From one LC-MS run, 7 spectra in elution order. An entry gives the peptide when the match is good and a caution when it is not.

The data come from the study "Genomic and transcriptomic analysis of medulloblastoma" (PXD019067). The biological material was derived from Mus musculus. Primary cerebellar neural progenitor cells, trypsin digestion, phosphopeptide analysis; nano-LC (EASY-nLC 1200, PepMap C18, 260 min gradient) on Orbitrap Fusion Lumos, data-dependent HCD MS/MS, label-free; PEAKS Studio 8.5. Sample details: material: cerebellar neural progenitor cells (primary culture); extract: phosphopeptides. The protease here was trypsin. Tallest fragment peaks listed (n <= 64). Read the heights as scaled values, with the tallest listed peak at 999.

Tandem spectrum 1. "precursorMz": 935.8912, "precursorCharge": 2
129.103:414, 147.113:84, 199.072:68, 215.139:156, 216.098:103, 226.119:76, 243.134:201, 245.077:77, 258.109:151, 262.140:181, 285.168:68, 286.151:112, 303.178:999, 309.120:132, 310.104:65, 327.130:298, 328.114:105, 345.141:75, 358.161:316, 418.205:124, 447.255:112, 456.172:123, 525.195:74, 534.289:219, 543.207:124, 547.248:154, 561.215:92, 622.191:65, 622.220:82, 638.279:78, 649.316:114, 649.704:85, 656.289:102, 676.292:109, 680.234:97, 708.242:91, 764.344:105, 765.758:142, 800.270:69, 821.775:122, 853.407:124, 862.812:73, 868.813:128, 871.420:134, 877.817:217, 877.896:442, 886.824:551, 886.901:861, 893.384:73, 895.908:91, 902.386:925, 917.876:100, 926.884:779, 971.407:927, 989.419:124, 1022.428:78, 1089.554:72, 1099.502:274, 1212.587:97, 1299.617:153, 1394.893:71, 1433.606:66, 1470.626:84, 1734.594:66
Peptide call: ESQESLKS(ph)PEEEDQR, probability 0.99
Modified residues: phosphorylation on S8; Elemental formula: C71H116N21O36P; Residues whose order the peaks leave open: E1-Q3, E4-S5, L6-S8, P9-E10, Q14-R15
Ion assignments:
mz,ion
303.18,y2
418.21,y3
547.25,y4
676.29,y5
902.39,y7
345.14,b3
561.22,b5
285.17,y2-H2O
286.15,y2-NH3
971.41,y8-H3PO4
1099.50,y9-H3PO4
1212.59,y10-H3PO4
1299.62,y11-H3PO4
199.07,b2-H2O
327.13,b3-H2O
328.11,b3-NH3
456.17,b4-H2O
543.21,b5-H2O
656.29,b6-H2O
871.42,b8-H3PO4
1470.63,b13-H3PO4
886.90,prec-H3PO4 2+
926.88,prec-H2O 2+
216.10,internal SQ
245.08,internal ED
258.11,internal QE

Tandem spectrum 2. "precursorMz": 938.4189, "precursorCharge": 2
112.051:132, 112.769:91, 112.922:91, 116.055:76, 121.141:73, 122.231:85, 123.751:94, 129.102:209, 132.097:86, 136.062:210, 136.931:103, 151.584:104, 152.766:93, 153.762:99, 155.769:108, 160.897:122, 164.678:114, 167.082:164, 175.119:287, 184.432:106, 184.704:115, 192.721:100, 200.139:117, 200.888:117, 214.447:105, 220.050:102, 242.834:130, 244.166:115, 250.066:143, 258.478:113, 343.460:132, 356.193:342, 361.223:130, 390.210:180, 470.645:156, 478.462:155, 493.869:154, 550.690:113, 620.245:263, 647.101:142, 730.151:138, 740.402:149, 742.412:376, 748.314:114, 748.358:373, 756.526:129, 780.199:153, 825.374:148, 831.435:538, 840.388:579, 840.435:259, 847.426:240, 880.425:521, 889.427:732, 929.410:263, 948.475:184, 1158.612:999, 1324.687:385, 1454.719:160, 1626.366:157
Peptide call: KASS(ph)PS(ph)PLTVGTAESQR, probability 0.90; else KAS(ph)SPS(ph)PLTVGTAESQR, probability 0.05
Modified residues: phosphorylation on S4 and phosphorylation on S6; Elemental formula: C71H124N22O33P2; Residues whose order the peaks leave open: K1-A2, S3-S6, P7-L8, G11-E14, S15-Q16
Ion assignments, assuming the first:
mz,ion
175.12,y1
390.21,y3
748.36,y7
847.43,y8
948.48,y9
1158.61,y11
200.14,b2
1324.69,y13-H3PO4
825.37,y16-H3PO4 2+
356.19,b4-H3PO4
620.25,b6-H3PO4
889.43,prec-H3PO4 2+
929.41,prec-H2O 2+

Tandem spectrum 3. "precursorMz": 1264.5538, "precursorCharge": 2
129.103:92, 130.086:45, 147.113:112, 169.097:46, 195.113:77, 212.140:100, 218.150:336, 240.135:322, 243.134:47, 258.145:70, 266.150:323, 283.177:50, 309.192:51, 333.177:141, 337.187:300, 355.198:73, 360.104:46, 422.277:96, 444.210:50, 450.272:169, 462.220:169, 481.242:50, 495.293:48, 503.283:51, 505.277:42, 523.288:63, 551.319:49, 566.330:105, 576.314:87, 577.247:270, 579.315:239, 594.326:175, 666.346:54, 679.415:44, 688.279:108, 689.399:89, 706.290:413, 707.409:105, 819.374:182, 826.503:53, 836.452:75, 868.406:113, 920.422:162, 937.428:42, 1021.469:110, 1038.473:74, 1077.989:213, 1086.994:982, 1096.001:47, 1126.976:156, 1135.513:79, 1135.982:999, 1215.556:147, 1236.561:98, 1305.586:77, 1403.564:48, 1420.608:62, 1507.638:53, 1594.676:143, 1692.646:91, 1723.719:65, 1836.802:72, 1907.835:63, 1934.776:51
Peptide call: GSLPPAALESSDS(ph)TNTTIEDEDAK, probability 0.95
Modified residues: phosphorylation on S13; Elemental formula: C100H163N26O48P; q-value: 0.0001; Residues whose order the peaks leave open: G1-L3, P5-A6, S10-D12
Ion assignments:
mz,ion
147.11,y1
218.15,y2
333.18,y3
462.22,y4
577.25,y5
706.29,y6
819.37,y7
920.42,y8
1021.47,y9
1135.51,y10
1236.56,y11
1403.56,y12
1692.65,y15
1934.78,y17
1135.98,y21 2+
258.15,b3
355.20,b4
523.29,b6
594.33,b7
707.41,b8
836.45,b9
1507.64,b15
129.10,y1-H2O
130.09,y1-NH3
444.21,y4-H2O
688.28,y6-H2O
1305.59,y12-H3PO4
1420.61,y13-H3PO4
1594.68,y15-H3PO4
1723.72,y16-H3PO4
1836.80,y17-H3PO4
1907.84,y18-H3PO4
1038.47,y20-H3PO4 2+
1086.99,y21-H3PO4 2+
1126.98,y21-H2O 2+
240.14,b3-H2O
337.19,b4-H2O
505.28,b6-H2O
576.31,b7-H2O
689.40,b8-H2O
495.29,a6
566.33,a7
679.42,a8
1215.56,prec-H3PO4 2+
169.10,internal PA
195.11,internal PP
243.13,internal LE
266.15,internal PPA
360.10,internal DED
450.27,internal PPAAL
579.32,internal PPAALE

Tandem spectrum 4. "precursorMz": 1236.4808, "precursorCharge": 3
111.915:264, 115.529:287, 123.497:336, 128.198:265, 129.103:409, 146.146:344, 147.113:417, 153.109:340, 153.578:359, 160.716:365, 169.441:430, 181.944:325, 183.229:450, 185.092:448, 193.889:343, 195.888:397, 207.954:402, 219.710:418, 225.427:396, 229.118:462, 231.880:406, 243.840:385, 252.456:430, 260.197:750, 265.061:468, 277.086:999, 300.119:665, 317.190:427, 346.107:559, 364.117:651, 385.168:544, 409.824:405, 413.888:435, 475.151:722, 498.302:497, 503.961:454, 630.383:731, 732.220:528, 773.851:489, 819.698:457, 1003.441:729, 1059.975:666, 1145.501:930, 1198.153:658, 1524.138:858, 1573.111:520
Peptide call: M(ox)ESEAGADDS(ph)AEEGDLLDDDDNEDRGDDQLELK, probability 0.50; else M(ox)ES(ph)EAGADDSAEEGDLLDDDDNEDRGDDQLELK, probability 0.10; else another sequence or form, probability 0.40
Ion assignments, assuming the first:
mz,ion
147.11,y1
260.20,y2
630.38,y5
773.85,y13 2+
1145.50,y20 2+
277.09,b2
364.12,b3
129.10,y1-H2O
300.12,b3-CH4SO
346.11,b3-H2O
475.15,b4-H2O

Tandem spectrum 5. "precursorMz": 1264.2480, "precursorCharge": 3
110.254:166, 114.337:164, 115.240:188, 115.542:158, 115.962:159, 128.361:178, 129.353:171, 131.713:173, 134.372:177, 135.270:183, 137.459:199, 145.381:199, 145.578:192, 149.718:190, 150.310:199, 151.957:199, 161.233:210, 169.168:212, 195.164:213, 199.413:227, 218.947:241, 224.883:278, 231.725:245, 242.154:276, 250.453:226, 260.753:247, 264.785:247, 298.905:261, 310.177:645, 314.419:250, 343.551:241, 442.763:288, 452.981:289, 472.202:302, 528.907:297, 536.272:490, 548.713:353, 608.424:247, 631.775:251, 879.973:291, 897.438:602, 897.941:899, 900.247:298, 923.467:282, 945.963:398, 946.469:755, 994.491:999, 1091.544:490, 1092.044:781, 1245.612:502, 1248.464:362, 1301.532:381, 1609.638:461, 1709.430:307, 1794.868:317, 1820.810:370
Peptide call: ASGDPGAGGAS(ph)PRAS(ph)PLPPPPPPPGAEPAGPGSTAAPEYK, probability 0.40; else AS(ph)GDPGAGGAS(ph)PRASPLPPPPPPPGAEPAGPGSTAAPEYK, probability 0.10; else AS(ph)GDPGAGGASPRAS(ph)PLPPPPPPPGAEPAGPGSTAAPEYK, probability 0.10; else another sequence or form, probability 0.40
Ion assignments, assuming the first:
mz,ion
310.18,y2
536.27,y4
1245.61,y13
897.44,y19 2+
945.96,y20 2+
994.49,y21 2+
1091.54,y23 2+
1609.64,b17
1301.53,b15-H3PO4
897.94,y19 2+ iso1
946.47,y20 2+ iso1
1092.04,y23 2+ iso1

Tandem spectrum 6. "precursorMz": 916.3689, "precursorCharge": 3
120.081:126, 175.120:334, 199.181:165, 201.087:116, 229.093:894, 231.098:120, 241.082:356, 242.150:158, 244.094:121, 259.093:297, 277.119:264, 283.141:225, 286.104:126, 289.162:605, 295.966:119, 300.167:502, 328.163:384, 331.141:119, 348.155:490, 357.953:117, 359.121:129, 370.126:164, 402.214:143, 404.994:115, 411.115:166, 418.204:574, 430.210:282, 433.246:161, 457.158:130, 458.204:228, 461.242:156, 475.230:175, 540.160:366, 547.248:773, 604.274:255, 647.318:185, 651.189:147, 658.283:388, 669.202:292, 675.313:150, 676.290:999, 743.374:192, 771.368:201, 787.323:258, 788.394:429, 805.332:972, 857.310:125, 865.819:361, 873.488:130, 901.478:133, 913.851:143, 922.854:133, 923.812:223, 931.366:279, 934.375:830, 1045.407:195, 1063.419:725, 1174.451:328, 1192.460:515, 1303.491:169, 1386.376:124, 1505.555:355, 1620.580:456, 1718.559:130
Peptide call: GGNVFEALIQDDS(ph)EEEEEEEENR, probability 0.99
Modified residues: phosphorylation on S13; Elemental formula: C108H164N29O53P; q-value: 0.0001; Residues whose order the peaks leave open: G1-N3, D11-E14
Ion assignments:
mz,ion
175.12,y1
289.16,y2
418.20,y3
547.25,y4
676.29,y5
805.33,y6
934.38,y7
1063.42,y8
1192.46,y9
1718.56,y13
923.81,y14 2+
229.09,b3
328.16,b4
475.23,b5
604.27,b6
675.31,b7
788.39,b8
901.48,b9
787.32,y6-H2O
1045.41,y8-H2O
1174.45,y9-H2O
1303.49,y10-H2O
1505.56,y12-H3PO4
1620.58,y13-H3PO4
931.37,y15-H3PO4 2+
458.20,b5-NH3
658.28,b7-NH3
771.37,b8-NH3
300.17,a4
647.32,a7
873.49,a9
201.09,internal EA
231.10,internal EE-CO
241.08,internal EE-H2O
242.15,internal IQ
244.09,internal QD
259.09,internal EE
277.12,internal FE
348.16,internal FEA
359.12,internal QDD
461.24,internal FEAL
120.08,imm F

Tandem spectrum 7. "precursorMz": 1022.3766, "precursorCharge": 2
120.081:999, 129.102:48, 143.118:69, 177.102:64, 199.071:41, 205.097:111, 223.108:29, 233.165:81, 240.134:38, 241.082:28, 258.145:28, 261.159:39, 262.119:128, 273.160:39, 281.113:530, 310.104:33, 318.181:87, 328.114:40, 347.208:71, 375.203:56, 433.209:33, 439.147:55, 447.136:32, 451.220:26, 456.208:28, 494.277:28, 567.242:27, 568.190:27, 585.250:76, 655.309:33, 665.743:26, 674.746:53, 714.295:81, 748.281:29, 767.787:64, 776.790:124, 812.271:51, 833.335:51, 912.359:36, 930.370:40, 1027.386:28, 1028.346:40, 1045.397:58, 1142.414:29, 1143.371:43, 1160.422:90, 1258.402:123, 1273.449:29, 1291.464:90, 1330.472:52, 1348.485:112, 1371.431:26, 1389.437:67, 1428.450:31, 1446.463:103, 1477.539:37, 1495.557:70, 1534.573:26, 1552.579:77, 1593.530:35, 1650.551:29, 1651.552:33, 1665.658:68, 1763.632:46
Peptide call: KEES(ph)EESEDDMGFGLFD, probability 0.99
Modified residues: phosphorylation on S4; Elemental formula: C82H119N18O39PS; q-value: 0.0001; Residues whose order the peaks leave open: K1-E2, E3-E6, S7-E8, F16-D17
Ion assignments:
mz,ion
281.11,y2
451.22,y4
655.31,y6
258.15,b2
812.27,b6
1028.35,b8
1143.37,b9
1258.40,b10
1389.44,b11
1446.46,b12
1593.53,b13
1650.55,b14
1763.63,b15
433.21,y4-H2O
240.13,b2-H2O
456.21,b4-H3PO4
585.25,b5-H3PO4
714.30,b6-H3PO4
930.37,b8-H3PO4
1045.40,b9-H3PO4
1160.42,b10-H3PO4
1291.46,b11-H3PO4
1371.43,b11-H2O
1348.49,b12-H3PO4
1428.45,b12-H2O
674.75,b12-H3PO4 2+
1495.56,b13-H3PO4
748.28,b13-H3PO4 2+
1552.58,b14-H3PO4
776.79,b14-H3PO4 2+
1665.66,b15-H3PO4
833.34,b15-H3PO4 2+
177.10,internal GF-CO
205.10,internal GF
233.17,internal LF-CO
261.16,internal LF
262.12,internal GFG
318.18,internal FGL
375.20,internal GFGL
447.14,internal SEDD
120.08,imm F
1651.55,b14 iso1